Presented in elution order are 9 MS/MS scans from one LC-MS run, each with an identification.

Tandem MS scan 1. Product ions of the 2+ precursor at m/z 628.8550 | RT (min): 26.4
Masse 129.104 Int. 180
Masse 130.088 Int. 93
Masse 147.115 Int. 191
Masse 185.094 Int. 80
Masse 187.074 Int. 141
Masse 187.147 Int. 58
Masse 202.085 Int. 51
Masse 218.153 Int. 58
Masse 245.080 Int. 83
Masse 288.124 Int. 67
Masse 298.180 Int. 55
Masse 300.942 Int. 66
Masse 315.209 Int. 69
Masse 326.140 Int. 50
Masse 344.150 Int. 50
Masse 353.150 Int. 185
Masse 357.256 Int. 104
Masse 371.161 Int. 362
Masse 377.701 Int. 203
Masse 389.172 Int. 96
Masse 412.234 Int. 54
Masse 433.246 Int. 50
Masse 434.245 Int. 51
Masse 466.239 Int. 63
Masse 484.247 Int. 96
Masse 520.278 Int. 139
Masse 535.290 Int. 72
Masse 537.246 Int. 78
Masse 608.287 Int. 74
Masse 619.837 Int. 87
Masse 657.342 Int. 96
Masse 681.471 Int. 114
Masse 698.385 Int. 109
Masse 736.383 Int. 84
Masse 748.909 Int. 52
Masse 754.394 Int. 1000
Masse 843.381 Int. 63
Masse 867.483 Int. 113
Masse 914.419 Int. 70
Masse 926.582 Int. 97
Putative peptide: SGGEGSTPVKPIK [probable, 90%]
Peak labels:
147.115 y1 +K
357.256 y3 +PI
681.471 y6 +PVK
926.582 y9 +GST
202.085 b3 +SGG
129.104 y1-H2O
130.088 y1-NH3

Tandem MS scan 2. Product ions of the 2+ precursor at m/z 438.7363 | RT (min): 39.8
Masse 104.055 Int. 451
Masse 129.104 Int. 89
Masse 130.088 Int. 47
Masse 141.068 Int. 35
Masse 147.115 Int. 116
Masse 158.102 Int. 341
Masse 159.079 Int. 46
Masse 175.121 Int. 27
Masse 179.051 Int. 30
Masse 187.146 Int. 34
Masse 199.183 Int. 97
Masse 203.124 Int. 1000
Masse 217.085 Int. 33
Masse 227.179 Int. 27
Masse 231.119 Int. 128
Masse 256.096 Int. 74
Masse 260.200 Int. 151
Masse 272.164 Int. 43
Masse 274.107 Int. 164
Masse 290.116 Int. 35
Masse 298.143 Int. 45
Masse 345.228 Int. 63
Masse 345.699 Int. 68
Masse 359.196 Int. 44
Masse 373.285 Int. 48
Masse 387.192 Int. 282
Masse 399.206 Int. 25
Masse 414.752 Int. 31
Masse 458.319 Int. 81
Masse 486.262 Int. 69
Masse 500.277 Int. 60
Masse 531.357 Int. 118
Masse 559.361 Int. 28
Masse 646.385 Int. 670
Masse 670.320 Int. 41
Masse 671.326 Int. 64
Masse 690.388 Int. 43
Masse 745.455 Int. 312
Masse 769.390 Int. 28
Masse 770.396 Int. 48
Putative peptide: GEPALFDK [probable, 85%]
Peak labels:
147.115 y1 +K
690.388 y6
345.699 y6^2
129.104 y1-H2O
130.088 y1-NH3
159.079 a2

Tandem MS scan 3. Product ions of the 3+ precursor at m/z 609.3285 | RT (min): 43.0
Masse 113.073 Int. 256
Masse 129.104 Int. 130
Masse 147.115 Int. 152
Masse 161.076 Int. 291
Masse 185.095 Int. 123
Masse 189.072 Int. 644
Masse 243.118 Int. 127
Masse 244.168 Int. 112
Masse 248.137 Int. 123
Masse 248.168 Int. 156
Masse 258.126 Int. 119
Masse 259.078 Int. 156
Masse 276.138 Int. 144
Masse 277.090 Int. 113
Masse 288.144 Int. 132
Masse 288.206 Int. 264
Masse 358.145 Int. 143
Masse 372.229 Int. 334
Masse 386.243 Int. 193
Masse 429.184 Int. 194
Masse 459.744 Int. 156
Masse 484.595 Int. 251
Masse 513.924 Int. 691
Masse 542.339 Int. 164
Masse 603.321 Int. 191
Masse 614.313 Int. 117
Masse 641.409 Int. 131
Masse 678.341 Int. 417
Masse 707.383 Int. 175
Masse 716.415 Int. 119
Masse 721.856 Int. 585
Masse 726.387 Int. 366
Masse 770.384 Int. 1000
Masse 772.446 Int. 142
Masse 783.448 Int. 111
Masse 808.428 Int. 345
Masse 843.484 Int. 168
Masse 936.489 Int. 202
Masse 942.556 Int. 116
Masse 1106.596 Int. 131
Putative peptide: QFVPENTVQHVDAITK [probable, 90%]
Peak labels:
147.115 y1 +K
783.448 y7
726.387 y13^2
276.138 b2 +QF
129.104 y1-H2O
258.126 b2-H2O
248.137 a2
603.321 prec-H2O^3

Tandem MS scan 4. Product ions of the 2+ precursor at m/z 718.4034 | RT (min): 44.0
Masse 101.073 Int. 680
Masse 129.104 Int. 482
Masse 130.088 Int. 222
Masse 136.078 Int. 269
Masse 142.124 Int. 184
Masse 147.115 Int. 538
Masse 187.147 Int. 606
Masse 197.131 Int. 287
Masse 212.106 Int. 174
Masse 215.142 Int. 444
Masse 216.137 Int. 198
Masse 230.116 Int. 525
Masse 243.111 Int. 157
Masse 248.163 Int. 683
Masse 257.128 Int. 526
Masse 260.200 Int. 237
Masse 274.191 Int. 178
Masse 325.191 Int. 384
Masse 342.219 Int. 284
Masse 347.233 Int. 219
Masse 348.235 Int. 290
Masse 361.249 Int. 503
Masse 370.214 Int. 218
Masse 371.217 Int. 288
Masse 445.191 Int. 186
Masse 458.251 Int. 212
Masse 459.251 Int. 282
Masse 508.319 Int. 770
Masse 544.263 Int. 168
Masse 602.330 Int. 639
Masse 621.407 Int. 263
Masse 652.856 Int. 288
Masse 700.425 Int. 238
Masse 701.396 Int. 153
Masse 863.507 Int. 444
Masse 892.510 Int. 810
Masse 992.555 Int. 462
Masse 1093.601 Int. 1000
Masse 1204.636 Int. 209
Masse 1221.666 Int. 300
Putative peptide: ITQTENQIFLTK [confident, 99%]
Peak labels:
147.115 y1 +K
248.163 y2 +T
361.249 y3 +L
508.319 y4 +F
621.407 y5 +I
863.507 y7 +NQ
992.555 y8 +E
1093.601 y9 +T
1221.666 y10 +Q
215.142 b2 +IT
129.104 y1-H2O
130.088 y1-NH3
1204.636 y10-NH3
602.330 y10-H2O^2
652.856 y11-H2O^2
197.131 b2-H2O
325.191 b3-H2O
187.147 a2
212.106 internal TQ-H2O
230.116 internal TQ
243.111 internal NQ
101.073 imm Q

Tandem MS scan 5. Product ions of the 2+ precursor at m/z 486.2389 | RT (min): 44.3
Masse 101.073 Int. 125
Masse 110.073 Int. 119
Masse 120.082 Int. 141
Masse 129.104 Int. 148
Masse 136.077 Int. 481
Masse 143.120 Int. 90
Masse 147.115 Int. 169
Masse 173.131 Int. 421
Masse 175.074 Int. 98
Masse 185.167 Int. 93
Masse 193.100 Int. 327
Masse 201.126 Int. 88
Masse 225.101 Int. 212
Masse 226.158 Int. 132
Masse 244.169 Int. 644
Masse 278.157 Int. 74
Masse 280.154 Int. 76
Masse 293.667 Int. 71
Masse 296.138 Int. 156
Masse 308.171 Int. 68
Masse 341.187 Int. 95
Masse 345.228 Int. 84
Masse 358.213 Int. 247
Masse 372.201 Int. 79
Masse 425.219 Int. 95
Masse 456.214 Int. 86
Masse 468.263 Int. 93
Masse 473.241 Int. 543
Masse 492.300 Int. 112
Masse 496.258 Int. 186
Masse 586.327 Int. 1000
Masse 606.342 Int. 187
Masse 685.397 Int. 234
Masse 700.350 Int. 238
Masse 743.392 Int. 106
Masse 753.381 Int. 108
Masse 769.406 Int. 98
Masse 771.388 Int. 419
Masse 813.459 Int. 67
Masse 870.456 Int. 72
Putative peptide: DSYNFGLR [confident, 99%]
Peak labels:
345.228 y3 +GLR
492.300 y4 +F
606.342 y5 +N
769.406 y6 +Y
175.074 a2
120.082 imm F
136.077 imm Y

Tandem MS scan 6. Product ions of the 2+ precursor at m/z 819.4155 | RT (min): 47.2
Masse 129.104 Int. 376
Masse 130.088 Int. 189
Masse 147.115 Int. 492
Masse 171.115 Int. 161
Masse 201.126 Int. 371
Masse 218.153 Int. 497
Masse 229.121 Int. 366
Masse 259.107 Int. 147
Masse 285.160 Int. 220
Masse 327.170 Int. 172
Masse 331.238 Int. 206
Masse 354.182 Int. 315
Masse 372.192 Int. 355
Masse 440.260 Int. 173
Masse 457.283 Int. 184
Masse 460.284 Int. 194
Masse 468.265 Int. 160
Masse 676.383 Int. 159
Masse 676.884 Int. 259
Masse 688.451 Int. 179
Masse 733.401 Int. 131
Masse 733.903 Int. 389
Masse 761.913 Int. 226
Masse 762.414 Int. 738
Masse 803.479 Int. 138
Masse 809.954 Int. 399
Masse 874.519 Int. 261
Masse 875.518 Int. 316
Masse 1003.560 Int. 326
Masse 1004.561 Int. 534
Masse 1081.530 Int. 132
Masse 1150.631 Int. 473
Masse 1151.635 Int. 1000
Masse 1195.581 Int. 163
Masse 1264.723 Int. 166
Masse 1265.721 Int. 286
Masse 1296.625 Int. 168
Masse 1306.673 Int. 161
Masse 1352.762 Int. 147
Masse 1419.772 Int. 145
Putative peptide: DILTNGTTWTASTEK [probable, 90%]
Peak labels:
147.115 y1 +K
1081.530 y10
1195.581 y11 +N
1296.625 y12 +T
229.121 b2 +DI
129.104 y1-H2O
130.088 y1-NH3
201.126 a2

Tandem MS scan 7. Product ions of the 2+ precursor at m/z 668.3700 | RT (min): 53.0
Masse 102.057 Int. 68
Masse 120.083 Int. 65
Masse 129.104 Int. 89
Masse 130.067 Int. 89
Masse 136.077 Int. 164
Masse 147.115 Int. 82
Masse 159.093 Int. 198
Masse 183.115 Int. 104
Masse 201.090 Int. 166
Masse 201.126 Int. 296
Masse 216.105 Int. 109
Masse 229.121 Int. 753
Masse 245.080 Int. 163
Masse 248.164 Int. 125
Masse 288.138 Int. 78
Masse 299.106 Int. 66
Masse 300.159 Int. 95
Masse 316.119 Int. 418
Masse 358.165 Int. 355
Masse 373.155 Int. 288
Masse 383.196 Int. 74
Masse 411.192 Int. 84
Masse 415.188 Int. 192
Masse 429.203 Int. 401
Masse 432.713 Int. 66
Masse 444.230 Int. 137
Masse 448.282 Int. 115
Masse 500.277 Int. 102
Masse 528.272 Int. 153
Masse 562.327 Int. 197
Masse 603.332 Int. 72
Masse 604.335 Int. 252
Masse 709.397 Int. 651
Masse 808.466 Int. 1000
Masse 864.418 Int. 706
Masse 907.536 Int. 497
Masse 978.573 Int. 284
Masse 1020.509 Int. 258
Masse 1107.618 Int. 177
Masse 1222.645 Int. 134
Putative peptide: LDEAVVFNSLTK [confident, 99%]
Peak labels:
147.115 y1 +K
248.164 y2 +T
448.282 y4 +SL
562.327 y5 +N
709.397 y6 +F
808.466 y7 +V
907.536 y8 +V
978.573 y9 +A
1107.618 y10 +E
1222.645 y11 +D
229.121 b2 +LD
358.165 b3 +E
429.203 b4 +A
528.272 b5 +V
129.104 y1-H2O
411.192 b4-H2O
201.126 a2
500.277 a5
201.090 internal EA
245.080 internal DE
300.159 internal EAV
316.119 internal DEA
415.188 internal DEAV
102.057 imm E
120.083 imm F

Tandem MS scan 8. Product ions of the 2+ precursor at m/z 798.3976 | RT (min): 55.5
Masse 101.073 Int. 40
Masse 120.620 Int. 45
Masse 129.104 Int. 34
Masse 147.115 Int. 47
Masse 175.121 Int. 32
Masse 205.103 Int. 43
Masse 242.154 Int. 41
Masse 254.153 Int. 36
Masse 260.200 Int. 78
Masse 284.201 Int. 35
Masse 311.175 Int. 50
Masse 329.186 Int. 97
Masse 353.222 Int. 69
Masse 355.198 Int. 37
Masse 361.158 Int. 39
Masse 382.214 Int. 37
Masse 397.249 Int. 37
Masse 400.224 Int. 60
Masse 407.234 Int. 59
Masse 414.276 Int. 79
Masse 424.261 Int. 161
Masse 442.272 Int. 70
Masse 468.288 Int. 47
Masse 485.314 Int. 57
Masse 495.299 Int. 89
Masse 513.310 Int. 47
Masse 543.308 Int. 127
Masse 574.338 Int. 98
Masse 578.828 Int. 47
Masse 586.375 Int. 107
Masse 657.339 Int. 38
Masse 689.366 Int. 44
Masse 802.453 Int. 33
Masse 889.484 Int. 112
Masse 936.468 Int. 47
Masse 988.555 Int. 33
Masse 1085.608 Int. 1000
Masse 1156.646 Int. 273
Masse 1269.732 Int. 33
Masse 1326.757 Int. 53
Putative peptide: TMQWLHNYFDLK [probable, 90%]
Peak labels:
147.115 y1 +K
260.200 y2 +L
936.468 y7
361.158 b3 +TMQ
205.103 a2

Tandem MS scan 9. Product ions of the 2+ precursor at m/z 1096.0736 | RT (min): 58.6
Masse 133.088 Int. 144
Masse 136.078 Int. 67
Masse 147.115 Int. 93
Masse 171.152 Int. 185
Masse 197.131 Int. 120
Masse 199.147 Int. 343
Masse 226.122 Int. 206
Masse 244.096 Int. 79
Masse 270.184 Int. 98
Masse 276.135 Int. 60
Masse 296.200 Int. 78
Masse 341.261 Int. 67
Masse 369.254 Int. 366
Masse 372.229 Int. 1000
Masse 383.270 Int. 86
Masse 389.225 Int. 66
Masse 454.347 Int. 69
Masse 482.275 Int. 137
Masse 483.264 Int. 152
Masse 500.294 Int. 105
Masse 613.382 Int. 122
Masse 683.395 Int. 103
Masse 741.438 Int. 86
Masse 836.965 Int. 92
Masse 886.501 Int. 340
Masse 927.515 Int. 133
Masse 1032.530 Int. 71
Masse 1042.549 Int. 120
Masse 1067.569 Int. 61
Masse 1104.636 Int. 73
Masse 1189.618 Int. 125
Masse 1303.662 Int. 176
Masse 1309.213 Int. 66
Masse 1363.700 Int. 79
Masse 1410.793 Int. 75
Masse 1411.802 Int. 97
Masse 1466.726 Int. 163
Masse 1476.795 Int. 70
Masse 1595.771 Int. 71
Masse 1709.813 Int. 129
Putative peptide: VVIGINEYNFDWQLQPQK [confident, 99%]
Peak labels:
147.115 y1 +K
372.229 y3 +PQ
500.294 y4 +Q
741.438 y6 +QL
927.515 y7 +W
1042.549 y8 +D
1189.618 y9 +F
1303.662 y10 +N
1466.726 y11 +Y
1595.771 y12 +E
1709.813 y13 +N
199.147 b2 +VV
369.254 b4 +IG
483.264 y4-NH3
171.152 a2
341.261 a4
226.122 internal QP
244.096 internal NE
270.184 internal VIG
383.270 internal VIGI
136.078 imm Y

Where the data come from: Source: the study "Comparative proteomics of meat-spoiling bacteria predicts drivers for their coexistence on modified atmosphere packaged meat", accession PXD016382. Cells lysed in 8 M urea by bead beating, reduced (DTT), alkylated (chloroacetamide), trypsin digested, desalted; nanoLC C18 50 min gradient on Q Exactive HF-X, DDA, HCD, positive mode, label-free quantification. Conditions of this sample: material: bacterial cells; medium: meat simulation medium; time: exponential growth phase. The protein sample was treated with trypsin for digestion. Setup: Q Exactive HF-X, HCD.